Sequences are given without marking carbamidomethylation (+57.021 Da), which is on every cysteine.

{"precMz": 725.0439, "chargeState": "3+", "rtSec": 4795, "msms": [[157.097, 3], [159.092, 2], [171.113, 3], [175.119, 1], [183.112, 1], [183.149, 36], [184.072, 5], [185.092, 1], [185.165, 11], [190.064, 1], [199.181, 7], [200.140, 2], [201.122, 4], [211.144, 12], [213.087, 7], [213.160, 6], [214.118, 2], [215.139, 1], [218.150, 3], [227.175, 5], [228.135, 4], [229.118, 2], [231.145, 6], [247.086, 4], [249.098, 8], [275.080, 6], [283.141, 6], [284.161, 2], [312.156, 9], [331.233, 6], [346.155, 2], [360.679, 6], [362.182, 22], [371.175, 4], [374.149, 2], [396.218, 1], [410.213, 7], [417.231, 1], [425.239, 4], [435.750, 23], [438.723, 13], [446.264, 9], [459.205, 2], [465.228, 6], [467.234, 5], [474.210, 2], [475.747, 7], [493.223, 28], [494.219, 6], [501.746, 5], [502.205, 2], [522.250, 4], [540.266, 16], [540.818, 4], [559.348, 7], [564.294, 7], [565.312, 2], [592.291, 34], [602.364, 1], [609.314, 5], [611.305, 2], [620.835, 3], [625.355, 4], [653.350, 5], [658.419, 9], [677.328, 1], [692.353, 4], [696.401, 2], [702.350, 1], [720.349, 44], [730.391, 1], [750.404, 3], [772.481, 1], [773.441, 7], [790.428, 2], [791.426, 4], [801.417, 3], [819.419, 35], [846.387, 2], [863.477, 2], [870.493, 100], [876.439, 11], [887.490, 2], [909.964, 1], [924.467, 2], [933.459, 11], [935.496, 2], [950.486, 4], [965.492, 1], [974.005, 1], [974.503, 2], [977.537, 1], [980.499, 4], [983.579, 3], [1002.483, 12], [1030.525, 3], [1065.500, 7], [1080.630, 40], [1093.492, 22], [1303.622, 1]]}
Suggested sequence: (pyro)-QHLMVQVGGCPLPDVLDLAK
Reliability: 0.99
Modifications: cyclisation to pyroglutamate on the N-terminus; Molecular formula: C96H157N25O28S2; Precursor mass error: +1.3 ppm; From protein: N-acetylneuraminate lyase (PSYICH_LOCUS182, A0A9P0CFJ9); Protein's organism: Psylliodes chrysocephalus; Order not shown by the fragments: Q1-H2, A19-K20
Ion assignments:
ion	m/z
internal VG	157.097
internal PL-CO	183.149
internal PD-CO	185.092
internal VL-CO	185.165
y2-H2O+	200.140
y2-NH3+	201.122
internal PL	211.144
internal PD	213.087
internal VL	213.160
internal VGG	214.118
y2+	218.150
internal VQ	228.135
internal LD	229.118
b2+	249.098
internal GGC	275.080
internal PDV	312.156
y3+	331.233
b6++	360.679
b3+	362.182
internal CPL	371.175
internal VGGC	374.149
b7++	410.213
internal LPDV	425.239
y8++	435.750
b8++	438.723
y4+	446.264
a4+	465.228
b9++	467.234
b4+	493.223
internal PDVLD	540.266
y10++	540.818
y5+	559.348
a5+	564.294
b5+	592.291
y11++	620.835
internal PDVLDL	653.350
y6+	658.419
a6+	692.353
b6+	720.349
y7+	773.441
y15++	791.426
b7+	819.419
y8+	870.493
b8+	876.439
b9+	933.459
y9+	983.579
a10+	1065.500
y10+	1080.630
b10+	1093.492
b12+	1303.622

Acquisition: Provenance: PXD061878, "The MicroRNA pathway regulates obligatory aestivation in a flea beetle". In terms of species, the sample is from Psylliodes chrysocephalus. Sample conditions: material: whole body, adult females (pool of 4). Digestion was done with trypsin. Instrument: Q Exactive (fragmentation by HCD).